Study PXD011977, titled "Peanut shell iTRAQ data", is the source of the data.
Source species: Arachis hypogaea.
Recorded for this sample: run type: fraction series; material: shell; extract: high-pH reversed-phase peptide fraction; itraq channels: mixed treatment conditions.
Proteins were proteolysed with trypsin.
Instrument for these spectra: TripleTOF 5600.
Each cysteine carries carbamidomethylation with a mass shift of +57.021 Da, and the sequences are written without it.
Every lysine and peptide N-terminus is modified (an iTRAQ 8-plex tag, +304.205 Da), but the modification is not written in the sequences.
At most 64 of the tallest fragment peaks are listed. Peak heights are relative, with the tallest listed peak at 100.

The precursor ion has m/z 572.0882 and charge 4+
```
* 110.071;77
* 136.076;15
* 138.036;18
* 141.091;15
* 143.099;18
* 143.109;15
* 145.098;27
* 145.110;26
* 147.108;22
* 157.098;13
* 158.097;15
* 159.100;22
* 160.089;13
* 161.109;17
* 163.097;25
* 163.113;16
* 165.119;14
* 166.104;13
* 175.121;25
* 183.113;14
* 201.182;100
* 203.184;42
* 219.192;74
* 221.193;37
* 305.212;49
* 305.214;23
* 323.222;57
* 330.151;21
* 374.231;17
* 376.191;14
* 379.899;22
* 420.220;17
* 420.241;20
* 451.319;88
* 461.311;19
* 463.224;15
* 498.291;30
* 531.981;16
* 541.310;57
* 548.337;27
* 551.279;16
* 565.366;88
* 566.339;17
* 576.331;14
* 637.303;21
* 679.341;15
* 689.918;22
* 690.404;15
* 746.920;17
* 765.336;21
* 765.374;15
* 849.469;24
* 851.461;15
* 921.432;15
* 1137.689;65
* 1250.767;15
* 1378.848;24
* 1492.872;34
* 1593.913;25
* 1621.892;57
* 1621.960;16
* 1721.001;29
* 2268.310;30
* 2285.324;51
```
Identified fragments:
- y1, 451.319
- y2, 565.366
- b1, 461.311
- b4, 1137.689
- b4^3, 379.899
- b5, 1250.767
- b6, 1378.848
- b6^2, 689.918
- b7, 1492.872
- b7^3, 498.291
- b8, 1621.892
- b8^3, 541.310
- b9, 1721.001
- y2-NH3, 548.337
- a8, 1593.913
- p, 2285.324
- tag ion, 305.214
Best hit: RKEDLQNEVNK, confident
Mods: only the fixed ones; Elemental formula: C77[13C]21H169N28[15N]3O30; Calculated mass: 2284.3267 Da; Precursor mass error: -1.3 ppm; Intensity explained: 37%; Cleavages seen: 8 of 10; Protein: RCK N-terminal domain-containing protein (Ahy_A08g037452, A0A445BQU0); Species: Arachis hypogaea; Observed mass: 2284.324 Da; Order not shown by the fragments: K2-D4